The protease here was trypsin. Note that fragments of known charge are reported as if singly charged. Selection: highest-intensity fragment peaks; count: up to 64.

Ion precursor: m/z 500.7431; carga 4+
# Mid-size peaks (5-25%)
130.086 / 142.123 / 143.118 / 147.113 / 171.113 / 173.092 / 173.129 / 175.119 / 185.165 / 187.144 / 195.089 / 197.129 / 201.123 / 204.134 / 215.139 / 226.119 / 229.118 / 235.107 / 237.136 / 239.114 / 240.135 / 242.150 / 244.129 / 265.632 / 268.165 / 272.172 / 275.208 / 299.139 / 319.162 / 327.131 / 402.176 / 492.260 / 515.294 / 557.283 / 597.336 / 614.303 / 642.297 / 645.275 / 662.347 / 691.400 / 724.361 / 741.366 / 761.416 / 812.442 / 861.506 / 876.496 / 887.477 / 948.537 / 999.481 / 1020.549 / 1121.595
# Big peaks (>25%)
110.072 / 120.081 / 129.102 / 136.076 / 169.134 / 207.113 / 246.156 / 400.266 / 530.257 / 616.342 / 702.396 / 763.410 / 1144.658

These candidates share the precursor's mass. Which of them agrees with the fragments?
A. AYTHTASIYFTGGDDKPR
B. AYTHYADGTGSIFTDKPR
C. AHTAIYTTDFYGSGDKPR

B: AYTHYADGTGSIFTDKPR.

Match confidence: 99%
Fragment assignments: imm(H) at 110.072; imm(F) at 120.081; imm(Y) at 136.076; y1 at 175.119; a2 at 207.113; b2 at 235.107; y2 at 272.172; y3 at 400.266; internal YTH at 402.176; y4 at 515.294; y5 at 616.342; y6 at 763.410; y7 at 876.496; y9 at 1020.549; y10 at 1121.595